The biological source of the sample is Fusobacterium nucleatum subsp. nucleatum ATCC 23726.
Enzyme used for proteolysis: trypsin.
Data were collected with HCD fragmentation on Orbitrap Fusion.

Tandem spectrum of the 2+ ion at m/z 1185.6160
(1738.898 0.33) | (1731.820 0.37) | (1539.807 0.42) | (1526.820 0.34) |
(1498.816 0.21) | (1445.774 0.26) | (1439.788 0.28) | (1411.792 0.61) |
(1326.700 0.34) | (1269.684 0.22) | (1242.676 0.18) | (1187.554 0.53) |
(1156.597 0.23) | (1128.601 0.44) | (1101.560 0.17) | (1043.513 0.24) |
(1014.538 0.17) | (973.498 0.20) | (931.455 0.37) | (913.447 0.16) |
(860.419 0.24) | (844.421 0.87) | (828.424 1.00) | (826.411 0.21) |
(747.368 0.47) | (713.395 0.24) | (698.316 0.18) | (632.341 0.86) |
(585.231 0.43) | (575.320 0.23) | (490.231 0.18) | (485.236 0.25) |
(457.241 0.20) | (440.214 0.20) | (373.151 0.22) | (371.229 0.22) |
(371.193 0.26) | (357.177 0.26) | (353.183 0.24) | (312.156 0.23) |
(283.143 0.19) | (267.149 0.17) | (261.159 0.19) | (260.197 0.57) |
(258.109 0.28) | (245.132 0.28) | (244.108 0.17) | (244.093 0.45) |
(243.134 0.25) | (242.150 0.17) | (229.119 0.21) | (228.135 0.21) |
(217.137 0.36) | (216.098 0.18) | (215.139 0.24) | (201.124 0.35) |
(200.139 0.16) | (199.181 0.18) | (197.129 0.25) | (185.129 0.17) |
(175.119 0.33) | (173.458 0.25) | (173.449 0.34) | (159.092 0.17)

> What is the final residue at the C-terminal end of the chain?
Residue: lysine (K).

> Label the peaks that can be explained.
260.197 y2; 575.320 y4; 632.341 y5; 747.368 y6; 844.421 y7; 931.455 y8; 1101.560 y10; 713.395 b6; 828.424 b7; 1043.513 b9; 1156.597 b10; 1269.684 b11; 1326.700 b12; 1439.788 b13; 1526.820 b14; 1738.898 b16; 371.229 y3-H2O; 826.411 y7-H2O; 913.447 y8-H2O; 1128.601 a10; 1411.792 a13; 1498.816 a14; 373.151 int. GWE; 585.231 int. PN(+0.98)GWE; 698.316 int. PN(+0.98)GWEI; 159.092 immonium W

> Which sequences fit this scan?
DRNLTLDTNILGISPN(+0.98)GWEIK (0.99)

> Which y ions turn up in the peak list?
y2, y4, y5, y6, y7, y8 and y10.

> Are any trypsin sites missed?
It contains 1, located after R2.

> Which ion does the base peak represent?
The ion b7 gives the peak at m/z 828.424; it corresponds to the first 7 residues (DRNLTLD), charge 1+.